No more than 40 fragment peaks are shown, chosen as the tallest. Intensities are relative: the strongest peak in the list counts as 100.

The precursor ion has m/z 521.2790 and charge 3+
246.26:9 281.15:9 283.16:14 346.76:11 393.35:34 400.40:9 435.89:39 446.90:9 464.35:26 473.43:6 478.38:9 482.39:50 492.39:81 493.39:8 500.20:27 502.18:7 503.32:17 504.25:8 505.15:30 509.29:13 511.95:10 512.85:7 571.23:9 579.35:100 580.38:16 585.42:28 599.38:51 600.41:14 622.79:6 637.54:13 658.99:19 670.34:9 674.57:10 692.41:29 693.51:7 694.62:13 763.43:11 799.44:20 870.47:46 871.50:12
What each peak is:
246.26 y2+
393.35 y3+
464.35 y4+
579.35 y5+
692.41 y6+
346.76 y6++
763.43 y7+
446.90 y8++
482.39 y9++
674.57 y13++
500.20 b5+
599.38 b6+
670.34 b7+
799.44 b8+
400.40 b8++
870.47 b9+
435.89 b9++
492.39 b10++
585.42 b12++
658.99 b13++
694.62 b14++
473.43 y9-H2O++
580.38 y5+ M+1
600.41 b6+ M+1
693.51 y6+ M+1
871.50 b9+ M+1
Possible peptides: {"ITDLGVAEAIDAFAR": "high, 99%"}
PTMs: none
Monoisotopic mass: 1560.8148 Da
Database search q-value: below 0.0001
Stretches of unproven order: I1-T2, D3-G5

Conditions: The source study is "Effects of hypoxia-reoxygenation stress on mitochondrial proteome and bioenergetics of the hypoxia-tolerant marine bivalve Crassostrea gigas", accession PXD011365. The analysed material came from Magallana gigas. Sample conditions: material: gill mitochondria; extract: phosphoprotein-enriched mitochondrial proteins. Digestion was done with trypsin. The fragment scans are low resolution (about ±0.5 m/z).